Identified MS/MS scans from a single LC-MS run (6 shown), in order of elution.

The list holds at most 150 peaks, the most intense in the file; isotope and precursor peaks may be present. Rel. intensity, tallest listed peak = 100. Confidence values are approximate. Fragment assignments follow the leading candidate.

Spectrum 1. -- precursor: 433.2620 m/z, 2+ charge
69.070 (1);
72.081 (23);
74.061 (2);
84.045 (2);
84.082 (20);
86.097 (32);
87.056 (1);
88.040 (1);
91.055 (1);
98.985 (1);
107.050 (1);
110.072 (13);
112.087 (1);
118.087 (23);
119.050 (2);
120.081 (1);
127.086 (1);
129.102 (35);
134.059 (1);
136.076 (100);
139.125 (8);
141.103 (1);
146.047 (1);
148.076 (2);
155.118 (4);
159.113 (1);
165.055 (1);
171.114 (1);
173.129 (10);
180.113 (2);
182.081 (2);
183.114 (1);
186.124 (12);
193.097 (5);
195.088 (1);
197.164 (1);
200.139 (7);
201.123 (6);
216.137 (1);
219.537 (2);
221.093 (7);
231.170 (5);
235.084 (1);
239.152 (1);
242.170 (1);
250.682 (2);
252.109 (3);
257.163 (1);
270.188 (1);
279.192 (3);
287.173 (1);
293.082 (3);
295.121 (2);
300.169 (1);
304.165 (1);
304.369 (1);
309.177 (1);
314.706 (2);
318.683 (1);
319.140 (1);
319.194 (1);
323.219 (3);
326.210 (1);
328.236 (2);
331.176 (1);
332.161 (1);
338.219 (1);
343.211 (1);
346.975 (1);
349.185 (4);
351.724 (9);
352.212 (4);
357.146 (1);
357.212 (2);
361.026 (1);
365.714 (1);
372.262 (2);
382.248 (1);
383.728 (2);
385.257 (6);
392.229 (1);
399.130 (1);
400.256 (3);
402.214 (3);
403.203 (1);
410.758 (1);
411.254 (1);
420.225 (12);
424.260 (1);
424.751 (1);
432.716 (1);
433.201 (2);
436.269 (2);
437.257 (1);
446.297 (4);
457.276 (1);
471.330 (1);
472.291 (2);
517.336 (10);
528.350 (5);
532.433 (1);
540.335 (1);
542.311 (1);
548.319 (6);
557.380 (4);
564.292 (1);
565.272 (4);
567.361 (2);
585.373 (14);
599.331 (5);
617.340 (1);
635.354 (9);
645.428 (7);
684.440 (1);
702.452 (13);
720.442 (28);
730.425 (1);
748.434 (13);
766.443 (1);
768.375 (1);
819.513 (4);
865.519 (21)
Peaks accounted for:
immonium V	72.081
immonium K-NH3	84.082
immonium L/I	86.097
y1	118.087
immonium Y	136.076
SI-CO internal	173.129
SI-H2O internal	183.114
GK internal	186.124
a2	193.097
KA internal	200.139
SI internal	201.123
b2	221.093
y2	231.170
GKA internal	257.163
AKS internal	287.173
b6-H2O^2	309.177
y6-NH3^2	314.706
y6^2	323.219
KAK internal	328.236
b3-H2O	331.176
b3-NH3	332.161
y7-NH3^2	343.211
b3	349.185
y7^2	351.724
b7-H2O^2	365.714
GKAK internal	385.257
a4	392.229
AKSI internal	400.256
b4-H2O	402.214
b4-NH3	403.203
b4	420.225
prec-H2O^2	424.260
prec-NH3^2	424.751
y4	446.297
y5	517.336
b5	548.319
b6-H2O	617.340
b6	635.354
y6	645.428
y7-H2O	684.440
y7	702.452
a7	720.442
b7-H2O	730.425
b7	748.434
prec	865.519
Candidate sequences:
  YGKAKSIV, 0.99

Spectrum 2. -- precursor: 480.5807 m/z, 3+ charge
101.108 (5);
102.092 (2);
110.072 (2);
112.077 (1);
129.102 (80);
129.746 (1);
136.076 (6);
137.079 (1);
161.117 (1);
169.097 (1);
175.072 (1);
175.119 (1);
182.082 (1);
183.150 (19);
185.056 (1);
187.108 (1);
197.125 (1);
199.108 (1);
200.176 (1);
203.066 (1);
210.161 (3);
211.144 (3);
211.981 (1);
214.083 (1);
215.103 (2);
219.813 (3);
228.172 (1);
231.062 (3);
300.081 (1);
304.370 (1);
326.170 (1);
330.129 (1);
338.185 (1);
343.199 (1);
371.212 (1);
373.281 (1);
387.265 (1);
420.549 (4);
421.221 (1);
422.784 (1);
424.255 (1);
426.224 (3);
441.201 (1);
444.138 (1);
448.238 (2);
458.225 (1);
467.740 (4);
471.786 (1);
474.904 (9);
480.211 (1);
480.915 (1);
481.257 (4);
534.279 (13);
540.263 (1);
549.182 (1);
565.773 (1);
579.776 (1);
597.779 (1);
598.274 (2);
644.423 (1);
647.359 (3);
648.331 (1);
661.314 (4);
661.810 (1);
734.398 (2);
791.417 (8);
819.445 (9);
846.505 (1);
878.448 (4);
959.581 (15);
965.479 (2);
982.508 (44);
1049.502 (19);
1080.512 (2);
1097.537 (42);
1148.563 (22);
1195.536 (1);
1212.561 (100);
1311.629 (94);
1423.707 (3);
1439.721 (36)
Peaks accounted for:
a1	101.108
immonium Y	136.076
immonium Y M+1	137.079
SS internal	175.072
y1	182.082
DS-H2O internal	185.056
VD-CO internal	187.108
a2	200.176
DS internal	203.066
b2-H2O	210.161
b2-NH3	211.144
VD internal	215.103
b2	228.172
DD internal	231.062
b3-NH3	326.170
VDD internal	330.129
y2	338.185
b3	343.199
b4-NH3	441.201
y8^2	448.238
b4	458.225
prec-NH3^3	474.904
y4-NH3	534.279
y10-H2O^2	540.263
y11-H2O^2	597.779
y11-NH3^2	598.274
y5-NH3	647.359
y6-NH3	734.398
y7-NH3	791.417
y8-NH3	878.448
y9-NH3	965.479
y9	982.508
y10-NH3	1080.512
y10	1097.537
y11-NH3	1195.536
y11	1212.561
y12	1311.629
prec	1439.721
Candidate sequences:
  KVDDSSGSIGRRY, 0.90

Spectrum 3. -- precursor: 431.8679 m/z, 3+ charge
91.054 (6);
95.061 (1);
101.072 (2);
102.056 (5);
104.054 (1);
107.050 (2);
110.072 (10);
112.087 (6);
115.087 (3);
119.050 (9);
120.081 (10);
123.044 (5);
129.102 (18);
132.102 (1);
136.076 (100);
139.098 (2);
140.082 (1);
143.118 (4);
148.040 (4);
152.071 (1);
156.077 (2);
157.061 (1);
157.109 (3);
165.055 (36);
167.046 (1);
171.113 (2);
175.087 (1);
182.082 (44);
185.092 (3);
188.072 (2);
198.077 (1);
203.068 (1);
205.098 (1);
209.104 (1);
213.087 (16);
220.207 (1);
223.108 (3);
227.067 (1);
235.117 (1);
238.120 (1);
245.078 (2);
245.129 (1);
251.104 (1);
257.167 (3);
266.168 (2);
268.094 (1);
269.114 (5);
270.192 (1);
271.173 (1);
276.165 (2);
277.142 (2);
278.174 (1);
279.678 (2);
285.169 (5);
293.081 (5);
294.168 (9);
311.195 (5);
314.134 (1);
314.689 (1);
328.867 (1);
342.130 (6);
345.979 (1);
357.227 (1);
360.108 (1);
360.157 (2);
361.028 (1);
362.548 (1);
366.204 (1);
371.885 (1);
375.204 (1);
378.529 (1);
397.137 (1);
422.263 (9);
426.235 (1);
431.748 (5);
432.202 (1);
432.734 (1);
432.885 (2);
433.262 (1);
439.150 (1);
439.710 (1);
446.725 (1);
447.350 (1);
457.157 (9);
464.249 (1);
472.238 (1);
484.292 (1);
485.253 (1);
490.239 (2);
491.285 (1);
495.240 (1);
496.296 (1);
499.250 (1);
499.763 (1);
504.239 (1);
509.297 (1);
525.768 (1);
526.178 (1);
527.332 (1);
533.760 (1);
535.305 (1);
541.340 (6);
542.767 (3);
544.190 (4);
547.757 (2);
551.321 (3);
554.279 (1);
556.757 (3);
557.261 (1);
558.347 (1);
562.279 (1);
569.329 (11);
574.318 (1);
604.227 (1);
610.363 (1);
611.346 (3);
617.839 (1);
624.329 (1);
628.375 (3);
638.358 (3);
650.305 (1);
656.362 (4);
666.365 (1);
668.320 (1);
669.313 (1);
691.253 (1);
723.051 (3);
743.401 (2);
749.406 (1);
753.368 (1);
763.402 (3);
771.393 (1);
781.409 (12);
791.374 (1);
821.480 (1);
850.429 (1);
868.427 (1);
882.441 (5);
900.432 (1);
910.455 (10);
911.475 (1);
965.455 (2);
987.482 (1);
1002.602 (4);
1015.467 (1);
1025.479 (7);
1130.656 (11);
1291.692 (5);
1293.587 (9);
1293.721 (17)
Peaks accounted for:
immonium E	102.056
immonium H	110.072
immonium R-NH3	112.087
immonium F	120.081
immonium Y	136.076
y1	182.082
PD-CO internal	185.092
DS internal	203.068
PD internal	213.087
DE-H2O internal	227.067
DE internal	245.078
FP internal	245.129
y2-H2O	251.104
y2	269.114
b4-H2O^2	276.165
b2-NH3	277.142
b4^2	285.169
b2	294.168
PDE internal	342.130
FPD internal	360.157
b3	422.263
b7-H2O^2	446.725
PDED internal	457.157
b8-H2O^2	504.239
a4	541.340
PDEDS internal	544.190
b9-H2O^2	547.757
b4-H2O	551.321
b9^2	556.757
b9^2 M+1	557.261
b4	569.329
b6-H2O	763.402
b6	781.409
b7	910.455
b8	1025.479
prec	1293.587
Candidate sequences:
  RHKFPDEDSY, 0.99

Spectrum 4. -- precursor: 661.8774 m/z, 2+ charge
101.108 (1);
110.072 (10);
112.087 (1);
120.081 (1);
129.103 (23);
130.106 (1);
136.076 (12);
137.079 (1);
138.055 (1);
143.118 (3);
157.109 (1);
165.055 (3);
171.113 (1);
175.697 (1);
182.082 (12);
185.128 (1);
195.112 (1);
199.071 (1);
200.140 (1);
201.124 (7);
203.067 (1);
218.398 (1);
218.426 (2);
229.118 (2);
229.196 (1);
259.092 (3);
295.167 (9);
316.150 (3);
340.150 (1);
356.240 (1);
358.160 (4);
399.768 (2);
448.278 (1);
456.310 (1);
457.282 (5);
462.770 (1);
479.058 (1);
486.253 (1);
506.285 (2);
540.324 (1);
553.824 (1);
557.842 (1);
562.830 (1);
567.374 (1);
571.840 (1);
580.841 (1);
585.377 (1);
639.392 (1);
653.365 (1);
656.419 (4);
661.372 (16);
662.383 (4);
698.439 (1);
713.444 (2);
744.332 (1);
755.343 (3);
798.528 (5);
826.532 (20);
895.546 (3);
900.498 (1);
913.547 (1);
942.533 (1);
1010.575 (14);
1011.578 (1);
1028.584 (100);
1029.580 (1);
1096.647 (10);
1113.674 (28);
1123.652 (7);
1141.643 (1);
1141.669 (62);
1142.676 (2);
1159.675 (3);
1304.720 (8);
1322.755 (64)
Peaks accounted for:
a1	101.108
immonium R-NH3	112.087
immonium Y	136.076
immonium Y M+1	137.079
GL-CO internal	143.118
GL internal	171.113
y1	182.082
b2	200.140
LS internal	201.124
SD internal	203.067
DL internal	229.118
y2	295.167
LSD internal	316.150
b3	356.240
b9-H2O^2	448.278
b9^2	457.282
b10-NH3^2	506.285
b11-NH3^2	562.830
b5-H2O	567.374
b5	585.377
b6-NH3	639.392
prec-NH3^2	653.365
b6	656.419
b7	713.444
a8	798.528
b8	826.532
b9-H2O	895.546
b9	913.547
b10-H2O	1010.575
b10-H2O M+1	1011.578
b10	1028.584
b10 M+1	1029.580
a11	1113.674
b11-H2O	1123.652
b11	1141.669
b11 M+1	1142.676
Candidate sequences:
  KARKTAGLSDLY, 0.99

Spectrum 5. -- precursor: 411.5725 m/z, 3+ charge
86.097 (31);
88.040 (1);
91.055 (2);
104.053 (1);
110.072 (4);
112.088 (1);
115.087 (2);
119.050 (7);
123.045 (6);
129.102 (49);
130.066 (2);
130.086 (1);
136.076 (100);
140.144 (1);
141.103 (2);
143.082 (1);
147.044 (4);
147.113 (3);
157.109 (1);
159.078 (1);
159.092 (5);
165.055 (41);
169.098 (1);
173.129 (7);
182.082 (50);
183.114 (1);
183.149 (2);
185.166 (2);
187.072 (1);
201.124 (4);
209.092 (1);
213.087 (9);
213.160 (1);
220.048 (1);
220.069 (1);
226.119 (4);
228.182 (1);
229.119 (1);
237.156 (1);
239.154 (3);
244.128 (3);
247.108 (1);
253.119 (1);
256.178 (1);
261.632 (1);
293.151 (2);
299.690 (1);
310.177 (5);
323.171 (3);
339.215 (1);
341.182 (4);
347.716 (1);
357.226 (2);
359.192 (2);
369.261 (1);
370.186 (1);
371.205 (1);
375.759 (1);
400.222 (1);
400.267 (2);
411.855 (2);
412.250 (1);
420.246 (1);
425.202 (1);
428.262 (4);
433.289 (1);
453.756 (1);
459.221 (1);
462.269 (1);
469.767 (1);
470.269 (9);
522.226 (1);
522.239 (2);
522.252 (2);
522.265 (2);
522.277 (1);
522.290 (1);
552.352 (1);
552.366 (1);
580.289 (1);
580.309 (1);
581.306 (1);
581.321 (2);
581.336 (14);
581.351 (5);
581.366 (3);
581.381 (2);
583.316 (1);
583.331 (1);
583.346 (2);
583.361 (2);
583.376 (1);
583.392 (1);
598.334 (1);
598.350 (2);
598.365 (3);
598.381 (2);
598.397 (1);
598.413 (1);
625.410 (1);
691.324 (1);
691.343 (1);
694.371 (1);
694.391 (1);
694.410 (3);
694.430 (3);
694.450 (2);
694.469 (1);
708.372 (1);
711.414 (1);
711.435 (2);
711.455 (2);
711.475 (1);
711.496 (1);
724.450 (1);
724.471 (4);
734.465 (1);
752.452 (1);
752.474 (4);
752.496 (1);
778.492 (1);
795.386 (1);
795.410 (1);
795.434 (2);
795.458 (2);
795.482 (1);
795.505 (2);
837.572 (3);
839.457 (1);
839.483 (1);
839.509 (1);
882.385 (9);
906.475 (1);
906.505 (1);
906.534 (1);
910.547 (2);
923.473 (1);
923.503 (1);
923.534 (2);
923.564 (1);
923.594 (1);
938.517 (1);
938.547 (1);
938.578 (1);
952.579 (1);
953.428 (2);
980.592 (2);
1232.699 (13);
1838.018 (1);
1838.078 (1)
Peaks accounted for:
immonium L/I	86.097
immonium D	88.040
immonium R-NH3	112.088
immonium Y	136.076
y1	182.082
DL-CO internal	201.124
PD internal	213.087
VR-CO internal	228.182
DL internal	229.119
DK internal	244.128
y4-NH3^2	253.119
VR internal	256.178
y4^2	261.632
y2-NH3	293.151
b5^2	299.690
y2	310.177
PDK internal	341.182
b6-NH3^2	347.716
RVD internal	371.205
y3	425.202
b8-NH3^2	453.756
b8^2	462.269
y4	522.252
b5-NH3	581.336
b5	598.365
b6-NH3	694.430
b6	711.455
b8-NH3	906.505
b8	923.534
prec	1232.699
Candidate sequences:
  KVRVDLPDKY, 0.90

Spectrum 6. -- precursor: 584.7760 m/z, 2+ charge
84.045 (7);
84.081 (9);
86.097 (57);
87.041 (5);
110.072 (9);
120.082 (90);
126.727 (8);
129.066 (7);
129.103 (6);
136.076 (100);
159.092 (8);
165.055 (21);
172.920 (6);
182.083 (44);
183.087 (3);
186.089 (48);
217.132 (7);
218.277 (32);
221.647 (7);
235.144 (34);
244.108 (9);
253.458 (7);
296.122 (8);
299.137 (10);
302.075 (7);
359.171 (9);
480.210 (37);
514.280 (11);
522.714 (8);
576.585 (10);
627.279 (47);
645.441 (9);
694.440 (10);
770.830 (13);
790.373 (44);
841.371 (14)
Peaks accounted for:
immonium Q-NH3	84.045
immonium L/I	86.097
immonium F	120.082
immonium Y	136.076
immonium W	159.092
y1	182.083
y1 M+1	183.087
b2	186.089
GW internal	244.108
y2	296.122
PSN internal	299.137
y4	480.210
y5	627.279
Candidate sequences:
  GQIGWFPSNY, 0.99

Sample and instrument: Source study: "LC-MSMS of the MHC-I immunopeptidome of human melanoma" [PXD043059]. The sample is from Homo sapiens. Protease: none. The spectra were recorded on orbitrap.